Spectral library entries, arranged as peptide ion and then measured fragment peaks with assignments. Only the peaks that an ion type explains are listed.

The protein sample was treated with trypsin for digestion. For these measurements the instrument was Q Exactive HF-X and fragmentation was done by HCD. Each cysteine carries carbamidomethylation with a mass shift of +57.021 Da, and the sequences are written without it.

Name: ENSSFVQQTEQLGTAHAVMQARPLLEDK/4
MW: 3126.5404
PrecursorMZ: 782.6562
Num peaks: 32
101.073 261 immonium Q
102.057 190 a(1)+
104.055 144 immonium M
120.083 486 immonium F
129.104 242 y(1)-H2O+
147.115 346 y(1)+
226.085 543 b(2)-H2O+
228.137 357 int(VQ)
235.111 168 int(SF)
244.094 393 b(2)+
257.128 172 int(QQ)
262.144 363 y(2)+
304.133 181 int(SSF-H2O)
313.120 300 b(3)-H2O+
322.145 165 int(SSF)
400.152 396 b(4)-H2O+
547.222 331 b(5)-H2O+
646.288 184 b(6)-H2O+
736.732 323 y(20)+++
779.420 208 y(21)+++
789.935 182 y(14)++
822.101 183 y(22)+++
840.461 162 y(15)++
855.128 195 y(23)+++
868.972 999 y(16)++
925.513 438 y(17)++
981.021 152 y(18)-NH3++
989.547 377 y(18)++
1054.064 285 y(19)++
1104.590 544 y(20)++
1160.115 292 y(21)-NH3++
1168.626 303 y(21)++
Certainty: very strong

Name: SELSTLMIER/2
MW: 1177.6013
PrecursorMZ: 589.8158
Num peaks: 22
173.131 48 int(LS-CO)
175.122 240 y(1)+
183.115 122 int(LS-H2O)
187.147 75 int(TL-CO)
189.090 590 a(2)+
197.131 29 int(TL-H2O)
201.126 79 int(LS)
215.142 75 int(TL)
217.085 999 b(2)+
304.166 66 y(2)+
312.159 79 b(3)-H2O+
330.171 143 b(3)+
372.713 31 y(6)-H2O++
399.195 30 b(4)-H2O+
417.253 109 y(3)+
548.294 303 y(4)+
661.382 251 y(5)+
762.428 354 y(6)+
831.453 38 y(7)-H2O+
849.461 823 y(7)+
944.544 40 y(8)-H2O+
962.546 499 y(8)+
Certainty: very strong

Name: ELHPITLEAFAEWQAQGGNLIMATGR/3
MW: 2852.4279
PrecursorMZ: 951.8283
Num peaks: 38
101.073 94 immonium Q
110.073 80 immonium H
120.083 340 immonium F
159.094 999 immonium W
175.121 127 y(1)+
200.106 98 int(QA)
200.141 77 int(NL-CO)
201.090 130 int(EA)
219.116 77 int(AF)
228.137 81 int(NL)
232.143 256 y(2)+
315.150 277 int(WQ)
333.191 305 y(3)+
348.159 76 int(EAF)
380.197 212 b(3)+
404.231 340 y(4)+
535.272 596 y(5)+
550.295 96 y(11)-H2O++
576.317 77 b(10)++
611.839 148 b(11)++
648.361 282 y(6)+
761.437 114 y(7)+
868.947 83 b(15)++
875.492 174 y(8)+
932.508 311 y(9)+
989.534 952 y(10)+
1004.560 304 b(9)+
1100.555 93 y(11)-NH3+
1117.595 492 y(11)+
1151.621 237 b(10)+
1171.612 84 y(12)-NH3+
1188.633 637 y(12)+
1222.657 207 b(11)+
1299.659 132 y(13)-NH3+
1316.694 178 y(13)+
1333.698 75 b(12)-H2O+
1351.706 516 b(12)+
1537.776 75 b(13)+
Certainty: very strong